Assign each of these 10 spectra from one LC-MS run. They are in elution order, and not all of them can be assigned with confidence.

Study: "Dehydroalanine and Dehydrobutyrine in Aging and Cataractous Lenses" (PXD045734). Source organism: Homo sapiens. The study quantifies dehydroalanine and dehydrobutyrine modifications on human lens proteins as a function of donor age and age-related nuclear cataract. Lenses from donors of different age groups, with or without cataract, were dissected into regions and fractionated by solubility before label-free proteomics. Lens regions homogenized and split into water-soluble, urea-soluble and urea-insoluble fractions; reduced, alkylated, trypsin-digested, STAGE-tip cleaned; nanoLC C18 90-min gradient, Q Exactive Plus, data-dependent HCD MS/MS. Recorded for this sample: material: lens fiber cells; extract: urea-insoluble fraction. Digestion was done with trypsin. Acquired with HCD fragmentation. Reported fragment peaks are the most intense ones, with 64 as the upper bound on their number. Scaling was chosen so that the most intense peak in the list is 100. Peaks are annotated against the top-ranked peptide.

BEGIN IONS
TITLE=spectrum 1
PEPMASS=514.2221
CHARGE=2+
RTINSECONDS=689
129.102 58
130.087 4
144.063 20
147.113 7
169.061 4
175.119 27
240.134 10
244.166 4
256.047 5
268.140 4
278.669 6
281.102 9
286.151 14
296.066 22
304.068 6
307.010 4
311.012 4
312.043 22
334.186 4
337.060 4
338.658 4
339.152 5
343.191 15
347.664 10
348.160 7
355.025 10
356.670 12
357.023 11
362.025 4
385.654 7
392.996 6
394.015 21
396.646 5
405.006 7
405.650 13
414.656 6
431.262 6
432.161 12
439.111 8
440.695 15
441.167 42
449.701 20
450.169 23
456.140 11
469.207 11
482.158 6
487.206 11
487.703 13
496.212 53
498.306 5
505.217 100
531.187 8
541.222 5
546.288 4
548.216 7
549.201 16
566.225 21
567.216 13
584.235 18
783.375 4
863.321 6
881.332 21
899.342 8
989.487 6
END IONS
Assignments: 147.113 -> y1 +K, 431.262 -> y5, 584.235 -> y6 +D[Cation:Ca], 356.670 -> y7^2+ +K, 449.701 -> y9^2+ +GE, 405.650 -> b8^2+, 881.332 -> b9 +A, 441.167 -> b9^2+, 129.102 -> y1-H2O, 130.087 -> y1-NH3, 566.225 -> y6-H2O, 347.664 -> y7-H2O^2+, 440.695 -> y9-H2O^2+, 169.061 -> b2-H2O, 396.646 -> b8-H2O^2+, 863.321 -> b9-H2O, 432.161 -> b9-H2O^2+, 505.217 -> precursor-H2O^2+, 482.158 -> int(EKD[Cation:Ca]A)
Match: EGEKDAAAAK with a calcium ion in place of two protons (+37.947 Da); the site is not settled 90%
Protein's organism: Homo sapiens

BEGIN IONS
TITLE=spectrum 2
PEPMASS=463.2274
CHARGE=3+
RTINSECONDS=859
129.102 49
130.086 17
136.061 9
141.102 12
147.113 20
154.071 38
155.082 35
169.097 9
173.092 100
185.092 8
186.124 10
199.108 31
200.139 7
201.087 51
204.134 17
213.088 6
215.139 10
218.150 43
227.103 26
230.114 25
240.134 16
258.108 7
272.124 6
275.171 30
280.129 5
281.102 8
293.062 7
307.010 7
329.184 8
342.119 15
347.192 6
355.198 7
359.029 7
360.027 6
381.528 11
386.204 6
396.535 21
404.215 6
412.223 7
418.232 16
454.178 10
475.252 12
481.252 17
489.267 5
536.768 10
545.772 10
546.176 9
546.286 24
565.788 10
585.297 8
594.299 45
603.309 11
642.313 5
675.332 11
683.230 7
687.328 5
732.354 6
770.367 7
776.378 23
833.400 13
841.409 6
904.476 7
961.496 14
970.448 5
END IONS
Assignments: 147.113 -> y1 +K, 218.150 -> y2 +A, 347.192 -> y3 +E, 418.232 -> y4 +A, 489.267 -> y5 +A, 546.286 -> y6 +G, 675.332 -> y7 +E, 776.378 -> y8 +T, 961.496 -> y9 +K[Carbamidomethyl], 481.252 -> y9^2+, 545.772 -> y10^2+ +E, 594.299 -> y11^2+ +P, 396.535 -> y11^3+, 201.087 -> b2 +AE, 970.448 -> b9, 129.102 -> y1-H2O, 130.086 -> y1-NH3, 200.139 -> y2-H2O, 329.184 -> y3-H2O, 536.768 -> y10-H2O^2+, 585.297 -> y11-H2O^2+, 280.129 -> b3-H2O, 173.092 -> a2, 199.108 -> int(EP-CO), 227.103 -> int(EP), 258.108 -> int(EGA), 272.124 -> int(AAE), 642.313 -> int(PEK[Carbamidomethyl]TE)
Match: AEPEK[Carbamidomethyl]TEGAAEAK 35%; or AEPEKTE[Carbamidomethyl]GAAEAK 30%; or AEPEKTEGAAE[Carbamidomethyl]AK 10%

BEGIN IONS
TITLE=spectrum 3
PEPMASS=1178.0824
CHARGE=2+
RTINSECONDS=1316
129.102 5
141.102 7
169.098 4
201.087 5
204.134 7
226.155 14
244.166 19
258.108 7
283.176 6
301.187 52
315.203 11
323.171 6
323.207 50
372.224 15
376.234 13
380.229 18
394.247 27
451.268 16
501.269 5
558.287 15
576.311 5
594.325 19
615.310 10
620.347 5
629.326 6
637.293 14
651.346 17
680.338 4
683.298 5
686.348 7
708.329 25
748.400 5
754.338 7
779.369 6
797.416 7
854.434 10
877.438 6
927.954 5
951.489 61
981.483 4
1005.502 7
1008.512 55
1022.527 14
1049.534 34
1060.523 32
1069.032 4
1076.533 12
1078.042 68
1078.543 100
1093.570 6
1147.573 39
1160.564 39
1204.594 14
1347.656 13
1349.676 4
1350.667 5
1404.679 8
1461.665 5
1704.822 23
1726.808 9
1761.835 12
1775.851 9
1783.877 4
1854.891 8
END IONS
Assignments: 244.166 -> y2 +PK, 315.203 -> y3 +A, 501.269 -> y5 +GE, 558.287 -> y6 +G, 629.326 -> y7 +A, 797.416 -> y9 +PA, 854.434 -> y10 +G, 951.489 -> y11 +P, 1022.527 -> y12 +A, 1093.570 -> y13 +A, 1350.667 -> y15 +EQ, 1704.822 -> y18 +PEQ, 1775.851 -> y19 +A, 1078.042 -> y22^2+ +PPK[Carbamidomethyl], 201.087 -> b2 +AE, 651.346 -> b6, 748.400 -> b7 +P, 877.438 -> b8 +E, 1005.502 -> b9 +Q, 1404.679 -> b13, 1854.891 -> b19, 927.954 -> b19^2+, 129.102 -> y1-H2O, 226.155 -> y2-H2O, 1076.533 -> y13-NH3, 1204.594 -> y14-NH3, 1069.032 -> y22-H2O^2+, 258.108 -> int(GEA), 323.171 -> int(APGP), 380.229 -> int(PPK[Carbamidomethyl]), 451.268 -> int(PPK[Carbamidomethyl]A), 683.298 -> int(PEQEQA), 1078.543 -> y22^2+ 13C
Match: AEPPK[Carbamidomethyl]APEQEQAAPGPAAGGEAPK 45%; or AE[Carbamidomethyl]PPKAPEQEQAAPGPAAGGEAPK 15%; or [Carbamidomethyl]-AEPPKAPEQEQAAPGPAAGGEAPK 10%

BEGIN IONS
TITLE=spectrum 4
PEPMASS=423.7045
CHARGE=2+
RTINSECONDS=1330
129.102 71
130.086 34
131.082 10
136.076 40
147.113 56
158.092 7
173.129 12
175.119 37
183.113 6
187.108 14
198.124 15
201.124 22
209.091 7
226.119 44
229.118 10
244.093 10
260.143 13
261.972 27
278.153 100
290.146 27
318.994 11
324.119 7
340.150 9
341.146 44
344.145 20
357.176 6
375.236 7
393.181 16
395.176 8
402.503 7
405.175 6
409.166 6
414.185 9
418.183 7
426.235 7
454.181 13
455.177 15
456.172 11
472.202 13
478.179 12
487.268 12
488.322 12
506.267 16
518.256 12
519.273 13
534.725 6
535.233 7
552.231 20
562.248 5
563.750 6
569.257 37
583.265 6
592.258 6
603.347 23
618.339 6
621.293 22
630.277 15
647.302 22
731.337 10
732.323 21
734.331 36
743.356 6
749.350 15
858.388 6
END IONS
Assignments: 147.113 -> y1 +K, 278.153 -> y2 +M, 393.181 -> y3 +D, 506.267 -> y4 +L, 621.293 -> y5 +D, 749.350 -> y6 +Q, 226.119 -> b2 +PQ, 341.146 -> b3 +D, 569.257 -> b5 +LD, 129.102 -> y1-H2O, 130.086 -> y1-NH3, 260.143 -> y2-H2O, 731.337 -> y6-H2O, 732.323 -> y6-NH3, 209.091 -> b2-NH3, 324.119 -> b3-NH3, 552.231 -> b5-NH3, 198.124 -> a2, 201.124 -> int(DL-CO), 229.118 -> int(DL), 244.093 -> int(QD), 344.145 -> int(DLD), 357.176 -> int(QDL), 472.202 -> int(QDLD)
Match: PQDLDMK 99%
Calculated mass: 845.3953 Da
Intensity explained: 55%
Bonds covered: 6 of 6
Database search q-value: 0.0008
Protein's organism: Homo sapiens
Cleavage: one end was not made by the enzyme

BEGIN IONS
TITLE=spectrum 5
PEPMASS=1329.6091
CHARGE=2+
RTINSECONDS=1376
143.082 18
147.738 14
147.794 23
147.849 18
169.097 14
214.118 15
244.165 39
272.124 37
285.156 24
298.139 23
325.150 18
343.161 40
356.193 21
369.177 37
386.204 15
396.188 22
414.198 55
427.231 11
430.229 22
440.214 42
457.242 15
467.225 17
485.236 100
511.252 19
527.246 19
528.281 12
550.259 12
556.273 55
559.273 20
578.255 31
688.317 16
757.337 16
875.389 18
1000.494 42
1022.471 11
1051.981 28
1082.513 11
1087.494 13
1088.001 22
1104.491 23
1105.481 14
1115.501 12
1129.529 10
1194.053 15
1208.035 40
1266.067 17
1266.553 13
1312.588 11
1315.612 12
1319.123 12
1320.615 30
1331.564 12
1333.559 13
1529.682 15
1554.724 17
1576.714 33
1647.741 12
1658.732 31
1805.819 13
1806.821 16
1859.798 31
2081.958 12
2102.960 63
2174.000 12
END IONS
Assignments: 244.165 -> y2 +PK, 430.229 -> y4 +GE, 559.273 -> y5 +E, 688.317 -> y6 +E, 1000.494 -> y9 +PSK, 1129.529 -> y10 +E, 1315.612 -> y12 +GE, 1554.724 -> y15 +PAA, 2102.960 -> y21, 1051.981 -> y21^2+, 2174.000 -> y22 +A, 1087.494 -> y22^2+, 1194.053 -> y25^2+ +AAA, 143.082 -> b2 +AA, 272.124 -> b3 +E, 343.161 -> b4 +A, 414.198 -> b5 +A, 485.236 -> b6 +A, 556.273 -> b7 +A, 875.389 -> b10 +PAE[Cation:Na], 1104.491 -> b13 +SAA, 1529.682 -> b18, 1658.732 -> b19 +E, 1208.035 -> b26^2+, 325.150 -> b4-H2O, 396.188 -> b5-H2O, 467.225 -> b6-H2O, 2081.958 -> b23-H2O, 386.204 -> a5, 457.242 -> a6, 528.281 -> a7, 1320.615 -> precursor-H2O^2+, 169.097 -> int(AP), 214.118 -> int(AAA), 285.156 -> int(AAAA), 1088.001 -> y22^2+ 13C
Match: AAEAAAAPAESAAPAAGEEPSKEEGEPK with a sodium ion in place of a proton (+21.982 Da) (unlocalised) 90%
Protein's organism: Homo sapiens

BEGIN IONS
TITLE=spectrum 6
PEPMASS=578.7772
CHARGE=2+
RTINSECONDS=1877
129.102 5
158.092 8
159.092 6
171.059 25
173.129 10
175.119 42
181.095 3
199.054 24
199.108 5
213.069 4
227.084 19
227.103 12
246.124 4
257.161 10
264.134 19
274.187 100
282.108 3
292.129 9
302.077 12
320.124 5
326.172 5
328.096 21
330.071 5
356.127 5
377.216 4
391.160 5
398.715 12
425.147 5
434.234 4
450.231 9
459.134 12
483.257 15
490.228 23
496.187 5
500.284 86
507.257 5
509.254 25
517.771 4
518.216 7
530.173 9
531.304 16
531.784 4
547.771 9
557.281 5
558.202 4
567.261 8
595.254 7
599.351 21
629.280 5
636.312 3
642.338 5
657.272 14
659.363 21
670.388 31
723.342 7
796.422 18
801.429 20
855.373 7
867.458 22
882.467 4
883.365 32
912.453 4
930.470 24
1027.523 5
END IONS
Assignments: -
Match: no peptide assigned

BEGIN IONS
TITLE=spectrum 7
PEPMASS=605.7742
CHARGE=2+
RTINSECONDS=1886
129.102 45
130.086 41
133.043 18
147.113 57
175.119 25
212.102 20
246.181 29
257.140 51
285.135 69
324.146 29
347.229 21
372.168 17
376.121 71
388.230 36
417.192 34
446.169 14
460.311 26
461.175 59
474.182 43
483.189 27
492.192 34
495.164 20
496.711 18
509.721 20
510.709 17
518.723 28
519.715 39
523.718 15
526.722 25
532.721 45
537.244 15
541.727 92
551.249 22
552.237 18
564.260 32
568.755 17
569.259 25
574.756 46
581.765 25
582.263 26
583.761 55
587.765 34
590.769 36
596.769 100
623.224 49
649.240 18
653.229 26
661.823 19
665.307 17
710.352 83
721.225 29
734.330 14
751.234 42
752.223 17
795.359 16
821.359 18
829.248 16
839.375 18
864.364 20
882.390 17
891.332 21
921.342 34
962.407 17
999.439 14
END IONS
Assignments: 147.113 -> y1 +K, 246.181 -> y2 +V, 347.229 -> y3 +T, 460.311 -> y4 +L, 839.375 -> y7 +PED[Cation:Ca], 537.244 -> y9^2+ +FS, 285.135 -> b2 +HF, 372.168 -> b3 +S, 751.234 -> b6 +PED[Cation:Ca], 376.121 -> b6^2+, 483.189 -> b8^2+ +LT, 532.721 -> b9^2+ +V, 129.102 -> y1-H2O, 130.086 -> y1-NH3, 474.182 -> b8-H2O^2+, 523.718 -> b9-H2O^2+, 257.140 -> a2, 596.769 -> precursor-H2O^2+
Match: HFSPEDLTVK and a calcium ion in place of two protons (+37.947 Da), position not fixed by the fragments 90%
Protein's organism: Homo sapiens

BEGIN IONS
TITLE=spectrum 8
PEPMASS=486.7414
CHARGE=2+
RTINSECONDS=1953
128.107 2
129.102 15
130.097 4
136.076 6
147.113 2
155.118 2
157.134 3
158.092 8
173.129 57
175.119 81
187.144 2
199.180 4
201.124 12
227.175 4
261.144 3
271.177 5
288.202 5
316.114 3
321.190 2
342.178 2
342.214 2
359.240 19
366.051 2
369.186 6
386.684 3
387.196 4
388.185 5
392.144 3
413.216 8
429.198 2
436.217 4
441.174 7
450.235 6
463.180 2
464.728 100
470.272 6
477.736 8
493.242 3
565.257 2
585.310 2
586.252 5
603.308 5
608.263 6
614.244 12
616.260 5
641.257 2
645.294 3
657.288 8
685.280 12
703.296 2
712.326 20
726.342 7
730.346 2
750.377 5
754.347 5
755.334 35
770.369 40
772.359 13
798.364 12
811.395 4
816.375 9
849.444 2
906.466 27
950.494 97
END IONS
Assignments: 175.119 -> y1 +R, 288.202 -> y2 +I, 359.240 -> y3 +A, 772.359 -> y6 +FD[Cation:Na]E, 386.684 -> y6^2+, 436.217 -> y7^2+ +V, 201.124 -> b2 +TV, 614.244 -> b5 +FD[Cation:Na]E, 685.280 -> b6 +A, 798.364 -> b7 +I, 158.092 -> y1-NH3, 271.177 -> y2-NH3, 342.214 -> y3-NH3, 470.272 -> y4-H2O, 608.263 -> y5-NH3, 754.347 -> y6-H2O, 755.334 -> y6-NH3, 173.129 -> a2, 586.252 -> a5, 657.288 -> a6, 770.369 -> a7, 477.736 -> precursor-H2O^2+
Match: TVFDEAIR with a sodium ion in place of a proton (+21.982 Da) (unlocalised) 90%

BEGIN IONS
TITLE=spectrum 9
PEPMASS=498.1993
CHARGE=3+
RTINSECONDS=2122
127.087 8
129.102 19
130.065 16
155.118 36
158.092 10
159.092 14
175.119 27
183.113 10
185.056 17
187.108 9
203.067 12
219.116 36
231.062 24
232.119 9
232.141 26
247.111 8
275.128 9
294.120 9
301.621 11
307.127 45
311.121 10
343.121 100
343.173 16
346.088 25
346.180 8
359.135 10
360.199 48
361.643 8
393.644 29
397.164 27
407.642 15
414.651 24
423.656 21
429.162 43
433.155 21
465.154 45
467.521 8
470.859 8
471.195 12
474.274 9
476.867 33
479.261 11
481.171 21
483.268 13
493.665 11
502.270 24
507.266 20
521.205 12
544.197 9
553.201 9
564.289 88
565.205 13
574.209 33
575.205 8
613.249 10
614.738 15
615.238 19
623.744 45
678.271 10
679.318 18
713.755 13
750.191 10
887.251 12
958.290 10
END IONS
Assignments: 175.119 -> y1 +R, 232.141 -> y2 +G, 360.199 -> y3 +Q, 507.266 -> y4 +F, 564.289 -> y5 +G, 679.318 -> y6 +D, 481.171 -> y8^2+ +D[Cation:Ca]E, 574.209 -> y9^2+ +W, 623.744 -> y10^2+ +V, 247.111 -> b2 +M[Oxidation]V, 346.180 -> b3 +V, 158.092 -> y1-NH3, 343.173 -> y3-NH3, 565.205 -> y9-H2O^2+, 614.738 -> y10-H2O^2+, 183.113 -> b2-CH4SO, 219.116 -> a2, 476.867 -> precursor-CH4SO^3+, 159.092 -> immonium W, 615.238 -> y10-H2O^2+ 13C
Match: M[Oxidation]VVWDEDGFQGR + a calcium ion in place of two protons (+37.947 Da) (site open) 90%
Protein's organism: Homo sapiens

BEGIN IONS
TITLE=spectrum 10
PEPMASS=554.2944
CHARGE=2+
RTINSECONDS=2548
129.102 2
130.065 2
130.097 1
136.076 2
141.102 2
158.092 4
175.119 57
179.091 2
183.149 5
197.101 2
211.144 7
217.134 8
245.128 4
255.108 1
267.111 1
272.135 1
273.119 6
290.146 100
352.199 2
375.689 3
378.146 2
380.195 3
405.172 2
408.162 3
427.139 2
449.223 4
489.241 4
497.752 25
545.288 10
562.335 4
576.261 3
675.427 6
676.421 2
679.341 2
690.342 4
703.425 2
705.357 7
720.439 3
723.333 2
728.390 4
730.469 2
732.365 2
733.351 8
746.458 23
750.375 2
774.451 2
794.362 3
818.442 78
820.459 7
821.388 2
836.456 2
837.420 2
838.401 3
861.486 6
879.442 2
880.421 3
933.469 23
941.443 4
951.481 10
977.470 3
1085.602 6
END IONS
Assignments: -
Match: no confident match